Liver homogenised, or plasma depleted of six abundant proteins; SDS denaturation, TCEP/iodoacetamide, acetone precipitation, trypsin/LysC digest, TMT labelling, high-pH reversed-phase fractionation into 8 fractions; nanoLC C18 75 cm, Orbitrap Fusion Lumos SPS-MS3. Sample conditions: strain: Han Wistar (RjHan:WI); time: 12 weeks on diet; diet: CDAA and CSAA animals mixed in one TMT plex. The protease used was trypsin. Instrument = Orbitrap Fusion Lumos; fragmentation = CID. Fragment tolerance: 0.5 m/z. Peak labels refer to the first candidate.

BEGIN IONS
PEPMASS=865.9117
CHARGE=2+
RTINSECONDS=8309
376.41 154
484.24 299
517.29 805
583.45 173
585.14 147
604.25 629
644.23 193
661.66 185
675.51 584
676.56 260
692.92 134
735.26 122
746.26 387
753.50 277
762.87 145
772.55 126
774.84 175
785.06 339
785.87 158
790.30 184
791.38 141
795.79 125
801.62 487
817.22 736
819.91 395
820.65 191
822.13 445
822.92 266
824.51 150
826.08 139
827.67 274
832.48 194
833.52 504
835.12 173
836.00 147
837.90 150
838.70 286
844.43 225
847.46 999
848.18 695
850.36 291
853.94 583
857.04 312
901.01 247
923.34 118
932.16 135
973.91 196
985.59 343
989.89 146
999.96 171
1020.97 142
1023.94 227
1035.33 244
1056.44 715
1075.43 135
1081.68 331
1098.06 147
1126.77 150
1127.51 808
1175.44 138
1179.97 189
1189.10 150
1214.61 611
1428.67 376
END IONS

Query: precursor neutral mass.
First m/z − 1.00728, then × 2: 1729.809 Da.

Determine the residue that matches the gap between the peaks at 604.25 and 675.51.
The residue matching the gap of 71.26 is alanine (A), residue mass 71.04.

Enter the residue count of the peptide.
Length: 17 residues.

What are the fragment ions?
b5: 484.24
y4: 517.29
b6: 583.45
y5: 604.25
y6: 675.51
y6 isotope: 676.56
y7: 746.26
y8: 817.22
precursor-H2O^2: 857.04
b10: 985.59
b11: 1056.44
b12: 1127.51
b13: 1214.61
b15: 1428.67

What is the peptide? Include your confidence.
{"(+42.01)-AAAVEVSDEAAASDVQR": "99%"}